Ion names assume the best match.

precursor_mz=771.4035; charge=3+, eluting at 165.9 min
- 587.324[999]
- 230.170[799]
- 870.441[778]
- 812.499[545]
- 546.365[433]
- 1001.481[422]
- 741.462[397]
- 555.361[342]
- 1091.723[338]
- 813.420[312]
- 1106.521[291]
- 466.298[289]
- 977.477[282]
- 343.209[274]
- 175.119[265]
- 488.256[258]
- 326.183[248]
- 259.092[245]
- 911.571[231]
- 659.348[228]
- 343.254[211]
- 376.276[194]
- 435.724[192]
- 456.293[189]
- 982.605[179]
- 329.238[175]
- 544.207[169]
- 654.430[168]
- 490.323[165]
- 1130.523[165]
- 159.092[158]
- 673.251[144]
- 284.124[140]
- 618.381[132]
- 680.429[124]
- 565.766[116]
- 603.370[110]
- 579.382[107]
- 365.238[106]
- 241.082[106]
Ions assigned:
175.12	y1 +R
343.21	y3 +PA
456.29	y4 +L
555.36	y5 +V
654.43	y6 +V
741.46	y7 +S
812.50	y8 +A
911.57	y9 +V
982.61	y10 +A
488.26	b2 +(+229.16)-EE
587.32	b3 +V
813.42	b5 +PE
870.44	b6 +G
1001.48	b7 +M
1130.52	b8 +E
326.18	y3-NH3
241.08	EE-H2O internal
259.09	EE internal
284.12	PEG internal
544.21	PEGME internal
673.25	PEGMEE internal
230.17	intact tag
Assignment: (+229.16)-EEVPEGMEEAAVASVVLPAR
Chance of being right: 0.99
Mods: a TMT 6/10/11-plex tag on the N-terminus | Monoisotopic mass: 2311.1933 Da | Share of listed intensity explained: 67% | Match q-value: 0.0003 | Measured neutral mass: 2311.189 Da | Residues the ladder does not order: E1-E2, P4-E5, E9-A10, P18-A19

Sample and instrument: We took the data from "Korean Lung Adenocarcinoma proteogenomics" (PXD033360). Sample species: Homo sapiens. Recorded for this sample: material: lung tissue; clinical group: never-smoker lung adenocarcinoma without EGFR or ALK alteration; extract: tryptic peptides, high-pH reversed-phase fraction, global proteome; fraction: 12. Digestion: trypsin. Acquired on Q Exactive with HCD.